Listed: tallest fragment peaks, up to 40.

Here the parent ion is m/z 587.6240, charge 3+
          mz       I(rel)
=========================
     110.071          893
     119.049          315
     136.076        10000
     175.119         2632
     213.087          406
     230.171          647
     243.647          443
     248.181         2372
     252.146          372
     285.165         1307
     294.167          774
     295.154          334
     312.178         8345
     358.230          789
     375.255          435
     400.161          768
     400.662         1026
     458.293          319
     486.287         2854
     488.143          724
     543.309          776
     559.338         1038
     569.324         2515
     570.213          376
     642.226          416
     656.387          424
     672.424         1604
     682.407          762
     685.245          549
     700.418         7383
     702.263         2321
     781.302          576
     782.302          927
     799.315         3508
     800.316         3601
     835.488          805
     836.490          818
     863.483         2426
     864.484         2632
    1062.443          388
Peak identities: 175.119 [y1 +R], 312.178 [y2 +H], 702.263 [y5 +N(deam)C(cam)D], 799.315 [y6 +P], 400.161 [y6^2], 358.230 [b2 +(tmt)-GA], 486.287 [b3 +Q], 700.418 [b5 +TL], 863.483 [b6 +Y], 294.167 [y2-H2O], 295.154 [y2-NH3], 570.213 [y4-NH3], 781.302 [y6-H2O], 569.324 [b4-H2O], 682.407 [b5-H2O], 458.293 [a3], 672.424 [a5], 835.488 [a6], 213.087 [internal PN(deam)], 488.143 [internal PN(deam)C(cam)D], 110.071 [immonium H], 136.076 [immonium Y], 230.171 [intact tag], 800.316 [y6 13C], 836.490 [a6 13C], 864.484 [b6 13C]
Proposed peptide: (tmt)-GAQTLYVPN(deam)C(cam)DHR
Match probability: 0.95
PTMs: a TMT 6/10/11-plex tag on the N-terminus, deamidation on N9 and carbamidomethylation on C10
Elemental formula: C72[13C]4H118N21[15N]O24S
Calculated mass: 1759.8515 Da
Mass error: -0.7 ppm
Share of listed intensity explained: 85%
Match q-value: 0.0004
Species: Homo sapiens
Order taken from the database: G1-A2, T4-L5, N9-D11

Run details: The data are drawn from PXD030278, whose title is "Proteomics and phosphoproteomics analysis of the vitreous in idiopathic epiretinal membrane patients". The sample was taken from Homo sapiens. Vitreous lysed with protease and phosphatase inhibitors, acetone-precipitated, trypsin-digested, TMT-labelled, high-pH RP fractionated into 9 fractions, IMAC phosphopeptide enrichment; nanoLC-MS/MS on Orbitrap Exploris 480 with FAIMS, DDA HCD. Cleavage enzyme: trypsin. MS2 spectra: HCD, acquired on Orbitrap Exploris 480.